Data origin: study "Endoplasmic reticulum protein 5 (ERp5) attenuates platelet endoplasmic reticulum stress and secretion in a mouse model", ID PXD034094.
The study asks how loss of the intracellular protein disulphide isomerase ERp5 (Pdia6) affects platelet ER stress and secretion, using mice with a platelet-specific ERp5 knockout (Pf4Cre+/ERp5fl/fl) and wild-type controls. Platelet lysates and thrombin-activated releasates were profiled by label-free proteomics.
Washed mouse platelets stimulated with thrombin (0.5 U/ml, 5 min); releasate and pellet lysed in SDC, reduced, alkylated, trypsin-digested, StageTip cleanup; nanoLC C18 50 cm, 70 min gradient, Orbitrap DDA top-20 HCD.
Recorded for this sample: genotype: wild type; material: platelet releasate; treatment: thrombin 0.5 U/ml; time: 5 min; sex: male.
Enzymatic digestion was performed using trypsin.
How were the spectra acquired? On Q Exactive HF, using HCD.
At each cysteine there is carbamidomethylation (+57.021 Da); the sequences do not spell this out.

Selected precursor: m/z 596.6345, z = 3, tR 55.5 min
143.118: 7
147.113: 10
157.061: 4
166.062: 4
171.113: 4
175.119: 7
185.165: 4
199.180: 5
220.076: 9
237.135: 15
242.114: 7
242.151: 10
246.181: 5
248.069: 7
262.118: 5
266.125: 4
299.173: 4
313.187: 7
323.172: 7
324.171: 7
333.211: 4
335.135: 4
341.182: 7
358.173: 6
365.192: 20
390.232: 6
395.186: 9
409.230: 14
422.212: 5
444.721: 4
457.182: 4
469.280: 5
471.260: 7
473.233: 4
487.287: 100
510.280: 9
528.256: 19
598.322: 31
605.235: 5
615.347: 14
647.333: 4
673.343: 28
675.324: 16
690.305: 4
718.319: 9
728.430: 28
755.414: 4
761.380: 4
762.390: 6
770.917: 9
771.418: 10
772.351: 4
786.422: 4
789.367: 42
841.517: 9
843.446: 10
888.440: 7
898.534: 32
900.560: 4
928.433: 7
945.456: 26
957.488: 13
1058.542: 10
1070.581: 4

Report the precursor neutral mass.
1786.882 Da, calculated as (m/z − 1.00728) × 3.

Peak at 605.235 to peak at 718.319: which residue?
The gap equals 113.084 and corresponds to leucine or isoleucine (L/I), which has a residue mass of 113.084.

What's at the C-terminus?
R, arginine.

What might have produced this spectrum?
CSPPYILNGIYTPHR
Est. probability: 0.99

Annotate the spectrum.
175.119 is y1+; 220.076 is a2+; 248.069 is b2+; 358.173 is int. PPY; 409.230 is y3+; 471.260 is int. PPYI; 510.280 is y4+; 605.235 is b5+; 673.343 is y5+; 718.319 is b6+; 762.390 is y13-NH3++; 770.917 is y13++; 771.418 is y13++ iso1; 786.422 is y6+; 843.446 is y7+; 928.433 is b8-NH3+; 945.456 is b8+; 957.488 is y8+; 1070.581 is y9+
Probable second peptide in the scan: VHQYFNVGLIQPGSVK (3+), giving 147.113 is y1+; 237.135 is b2+; 246.181 is y2+; 333.211 is y3+; 365.192 is b3+; 390.232 is y4+; 487.287 is y5+; 528.256 is b4+; 615.347 is y6+; 675.324 is b5+; 728.430 is y7+; 789.367 is b6+; 841.517 is y8+; 888.440 is b7+; 898.534 is y9+; 1058.542 is b9+